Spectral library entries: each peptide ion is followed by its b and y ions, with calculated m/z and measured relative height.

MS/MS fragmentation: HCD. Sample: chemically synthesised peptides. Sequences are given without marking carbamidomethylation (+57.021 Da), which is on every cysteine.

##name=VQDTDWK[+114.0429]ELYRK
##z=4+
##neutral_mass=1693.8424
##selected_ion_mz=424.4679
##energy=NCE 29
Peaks
[147.113,130] = y1
[228.134,430] = b2
[233.642,50] = y3(2+)
[290.184,180] = y4(2+)
[303.214,150] = y2
[343.161,170] = b3
[354.706,160] = y5(2+)
[379.545,50] = y7(3+)
[444.209,90] = b4
[451.570,30] = y9(3+)
[466.277,639] = y3
[475.775,759] = y6(2+)
[489.912,20] = y10(3+)
[559.236,120] = b5
[568.814,819] = y7(2+)
[579.361,569] = y4
[626.328,529] = y8(2+)
[676.852,210] = y9(2+)
[708.404,999] = y5
[734.365,120] = y10(2+)
[950.542,130] = y6
$$$$

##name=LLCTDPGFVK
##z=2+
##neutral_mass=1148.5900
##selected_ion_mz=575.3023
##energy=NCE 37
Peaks
[147.113,70] = y1
[227.175,100] = b2
[246.181,80] = y2
[387.206,20] = b3
[393.250,50] = y3
[450.271,50] = y4
[462.218,20] = y8(2+)
[547.324,999] = y5
[662.351,50] = y6
[763.398,80] = y7
[923.429,140] = y8
[1036.513,20] = y9
$$$$

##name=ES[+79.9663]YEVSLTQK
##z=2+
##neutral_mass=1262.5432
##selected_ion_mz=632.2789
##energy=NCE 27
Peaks
[147.113,70] = y1
[275.171,80] = y2
[297.048,30] = b2
[376.219,230] = y3
[484.258,10] = y8(2+)
[489.303,150] = y4
[576.335,999] = y5
[589.154,20] = b4
[675.404,599] = y6
[688.223,10] = b5
[804.446,280] = y7
[967.509,70] = y8
$$$$

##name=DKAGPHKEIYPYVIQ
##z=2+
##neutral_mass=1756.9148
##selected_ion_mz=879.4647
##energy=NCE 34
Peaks
[147.076,999] = y1
[244.129,90] = b2
[260.160,739] = y2
[315.166,80] = b3
[359.229,40] = y3
[372.188,50] = b4
[432.222,20] = b8(2+)
[469.241,10] = b5
[488.764,50] = b9(2+)
[570.296,220] = b10(2+)
[606.299,160] = b6
[618.822,360] = b11(2+)
[619.345,170] = y5
[700.354,400] = b12(2+)
[734.394,160] = b7
[749.888,360] = b13(2+)
[782.408,30] = y6
[806.430,40] = b14(2+)
[863.437,110] = b8
[976.521,270] = b9
[1139.584,579] = b10
[1236.637,30] = b11
[1399.700,150] = b12
[1498.769,280] = b13
[1611.853,50] = b14
$$$$